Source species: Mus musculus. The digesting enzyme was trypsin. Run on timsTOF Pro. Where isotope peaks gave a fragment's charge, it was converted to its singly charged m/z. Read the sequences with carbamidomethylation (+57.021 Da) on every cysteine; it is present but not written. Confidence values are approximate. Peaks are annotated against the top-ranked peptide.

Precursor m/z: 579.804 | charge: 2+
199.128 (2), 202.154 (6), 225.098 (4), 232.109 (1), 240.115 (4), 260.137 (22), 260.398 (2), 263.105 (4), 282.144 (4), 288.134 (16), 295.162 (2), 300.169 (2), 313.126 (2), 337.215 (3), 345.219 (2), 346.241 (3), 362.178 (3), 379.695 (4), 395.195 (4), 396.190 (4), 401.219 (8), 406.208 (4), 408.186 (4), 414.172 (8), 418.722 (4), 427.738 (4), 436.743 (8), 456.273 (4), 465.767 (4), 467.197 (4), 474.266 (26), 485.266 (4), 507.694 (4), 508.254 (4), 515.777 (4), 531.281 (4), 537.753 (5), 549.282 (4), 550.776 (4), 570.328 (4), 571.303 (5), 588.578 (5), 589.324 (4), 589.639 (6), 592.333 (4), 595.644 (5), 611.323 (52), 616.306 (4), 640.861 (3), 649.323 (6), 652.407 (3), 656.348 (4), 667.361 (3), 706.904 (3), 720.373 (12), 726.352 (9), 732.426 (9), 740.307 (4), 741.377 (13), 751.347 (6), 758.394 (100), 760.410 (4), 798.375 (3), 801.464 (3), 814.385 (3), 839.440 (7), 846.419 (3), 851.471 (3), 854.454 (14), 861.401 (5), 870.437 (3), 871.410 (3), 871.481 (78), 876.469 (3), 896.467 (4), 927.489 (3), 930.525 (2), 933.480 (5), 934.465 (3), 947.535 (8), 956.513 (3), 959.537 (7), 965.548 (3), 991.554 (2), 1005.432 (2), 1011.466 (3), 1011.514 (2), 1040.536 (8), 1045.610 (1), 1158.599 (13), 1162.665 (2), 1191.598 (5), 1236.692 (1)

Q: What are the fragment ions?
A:
y3 +IGR: 345.22
y4 +E: 474.27
y5 +H: 611.32
y6 +F: 758.39
y6^2: 379.70
y7 +L: 871.48
b2 +TW: 288.13
b3 +L: 401.22
b6 +FHE: 814.39
y6-NH3: 741.38
y7-NH3: 854.45
y7-NH3^2: 427.74
y8-NH3: 1040.54
a2: 260.14
prec: 1158.60
int(WL): 300.17

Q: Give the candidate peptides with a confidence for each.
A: TWLFHEIGR (prob. 0.99)

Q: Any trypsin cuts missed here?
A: No.

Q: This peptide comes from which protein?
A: Outer dynein arm-docking complex subunit 4 (Odad4, Q9D4B2), residues 395 to 403.